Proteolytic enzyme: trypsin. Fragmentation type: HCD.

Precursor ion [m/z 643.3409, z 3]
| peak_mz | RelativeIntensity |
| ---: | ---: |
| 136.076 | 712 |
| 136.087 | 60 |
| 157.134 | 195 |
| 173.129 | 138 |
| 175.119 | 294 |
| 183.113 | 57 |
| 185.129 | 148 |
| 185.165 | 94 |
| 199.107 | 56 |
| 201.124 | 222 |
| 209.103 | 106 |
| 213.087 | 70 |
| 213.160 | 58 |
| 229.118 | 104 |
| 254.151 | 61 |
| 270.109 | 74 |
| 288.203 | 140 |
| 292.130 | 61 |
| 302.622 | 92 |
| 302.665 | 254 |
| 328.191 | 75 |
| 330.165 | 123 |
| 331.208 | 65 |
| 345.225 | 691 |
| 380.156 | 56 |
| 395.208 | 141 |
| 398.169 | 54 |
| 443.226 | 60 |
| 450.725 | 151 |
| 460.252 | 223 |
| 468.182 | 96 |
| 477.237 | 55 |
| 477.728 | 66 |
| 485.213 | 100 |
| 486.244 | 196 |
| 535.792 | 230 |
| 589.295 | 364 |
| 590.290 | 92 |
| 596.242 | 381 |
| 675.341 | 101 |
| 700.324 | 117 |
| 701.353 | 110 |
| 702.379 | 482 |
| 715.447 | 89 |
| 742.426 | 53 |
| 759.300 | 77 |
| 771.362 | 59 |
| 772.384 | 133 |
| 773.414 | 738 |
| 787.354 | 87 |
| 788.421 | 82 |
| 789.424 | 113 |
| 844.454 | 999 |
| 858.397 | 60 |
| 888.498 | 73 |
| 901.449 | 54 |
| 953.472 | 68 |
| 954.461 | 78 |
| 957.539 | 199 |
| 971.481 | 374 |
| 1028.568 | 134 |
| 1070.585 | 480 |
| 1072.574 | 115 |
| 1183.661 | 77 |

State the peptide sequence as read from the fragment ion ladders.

The precursor, m/z 643.3409 with charge state 3+, has neutral mass 1927.001 Da.

y series, reading in from the C-terminus, initial value water plus a proton (19.018):
y1 175.119: +156.101 = R
y2 288.203: +113.084 = L/I
y3 345.225: +57.022 = G
y4 460.252: +115.027 = D
y5 589.295: +129.043 = E
y6 702.379: +113.084 = L/I
y7 773.414: +71.035 = A
y8 844.454: +71.040 = A
y9 957.539: +113.085 = L/I
y10 1028.568: +71.029 = A
Final y -> MH+: 899.44 = residues left unassigned

b series, read from the N-terminus, beginning at a proton (1.007):
b2 201.124: +200.117 = a gap that may be L/I + S, or T + V (this step gives no order)
b ion 772.384: +571.260 = residues left unassigned
b ion 971.481: +199.097 = a gap that may be A + Q (this step gives no order)

The complement of y 1028.568 lies 128.06 from b 772.384: Q

The steps fix {200.117}{571.260}QALAALEDGLR, where a mass stands for residues that they leave open. Any L could be I.

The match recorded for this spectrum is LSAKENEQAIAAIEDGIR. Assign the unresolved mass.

LS weighs 200.116, for the gap of 200.117.
AKENE weighs 571.260, for the gap of 571.260.
The peptide's calculated mass is 1927.001 Da.

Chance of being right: 0.99
Peak labels: y8 844.454 | y7 773.414 | y3 345.225 | y6 702.379 | b9 971.481 | y5 589.295 | y1 175.119 | y4 460.252 | b2 201.124 | y9 957.539 | b9^2+ 486.244 | int(AI-CO) 157.134 | b8^2+ 450.725 | int(AI) 185.129 | y2 288.203 | a2 173.129 | y10 1028.568 | b7 772.384 | b9-NH3 954.461 | b9-H2O 953.472 | b9-NH3^2+ 477.728 | b3-H2O 254.151 | y4-NH3 443.226 | b2-H2O 183.113 | b9-H2O^2+ 477.237
Probable second peptide in the scan: HASGDQYQATDLVIPEEGKLELR [z=4] - b2 209.103 | b5 468.182 | b6 596.242 | y6 715.447 | y9 1070.585